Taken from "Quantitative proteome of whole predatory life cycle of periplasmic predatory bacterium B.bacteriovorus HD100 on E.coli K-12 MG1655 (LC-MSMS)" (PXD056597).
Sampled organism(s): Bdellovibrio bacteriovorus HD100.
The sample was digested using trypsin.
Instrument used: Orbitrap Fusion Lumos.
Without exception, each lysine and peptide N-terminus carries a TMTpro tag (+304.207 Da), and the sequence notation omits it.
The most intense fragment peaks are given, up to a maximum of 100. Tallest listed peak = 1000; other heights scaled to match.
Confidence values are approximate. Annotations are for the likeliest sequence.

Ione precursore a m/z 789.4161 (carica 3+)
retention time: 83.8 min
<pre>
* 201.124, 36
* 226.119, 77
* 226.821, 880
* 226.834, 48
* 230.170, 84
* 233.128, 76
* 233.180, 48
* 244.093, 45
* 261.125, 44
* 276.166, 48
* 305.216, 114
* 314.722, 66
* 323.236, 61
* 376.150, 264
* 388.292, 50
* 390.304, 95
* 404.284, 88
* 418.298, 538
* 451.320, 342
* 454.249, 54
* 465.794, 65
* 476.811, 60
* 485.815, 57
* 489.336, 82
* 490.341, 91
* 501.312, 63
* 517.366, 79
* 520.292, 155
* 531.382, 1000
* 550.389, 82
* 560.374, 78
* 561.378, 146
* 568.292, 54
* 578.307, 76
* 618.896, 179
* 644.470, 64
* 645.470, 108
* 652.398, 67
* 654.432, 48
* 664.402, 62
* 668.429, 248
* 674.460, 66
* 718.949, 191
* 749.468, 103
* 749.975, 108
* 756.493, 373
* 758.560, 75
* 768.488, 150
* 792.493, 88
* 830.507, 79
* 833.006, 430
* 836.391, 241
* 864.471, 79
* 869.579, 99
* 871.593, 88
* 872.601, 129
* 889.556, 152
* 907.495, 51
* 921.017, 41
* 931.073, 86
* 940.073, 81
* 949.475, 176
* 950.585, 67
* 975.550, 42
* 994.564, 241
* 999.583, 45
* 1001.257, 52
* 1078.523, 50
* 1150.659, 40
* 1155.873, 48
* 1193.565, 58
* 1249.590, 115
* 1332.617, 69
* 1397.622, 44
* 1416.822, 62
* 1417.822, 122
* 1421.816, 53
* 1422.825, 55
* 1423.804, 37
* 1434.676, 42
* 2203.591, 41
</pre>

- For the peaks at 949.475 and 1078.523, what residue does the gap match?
  The interval measures 129.048 and matches glutamate (E), residue mass 129.043.

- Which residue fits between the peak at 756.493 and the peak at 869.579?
  The gap equals 113.086 and corresponds to leucine or isoleucine (L/I), which has a residue mass of 113.084.

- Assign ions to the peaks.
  {"y2": 276.166, "y4": 520.292, "y7": 836.391, "y8": 949.475, "y9": 1078.523, "y11": 1249.590, "b1": 418.298, "b2": 531.382, "b4": 756.493, "b5": 869.579, "y12-CH4SO": 1332.617, "a1": 390.304, "intact tag": 305.216}

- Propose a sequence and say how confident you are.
  LLPQITM(+15.99)GNELSNDMLTR - confident

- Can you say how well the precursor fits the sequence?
  m/z calculated: 789.4175. Resulting error: -1.7 ppm.

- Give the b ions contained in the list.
  b1, b2, b4 and b5.

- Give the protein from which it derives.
  Serine aminopeptidase S33 domain-containing protein (Bd3128, Q6MIM6), residues 158 to 175.

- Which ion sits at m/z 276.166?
  The peak at m/z 276.166 is the ion y2, which here means the last 2 residues (TR), charge 1+.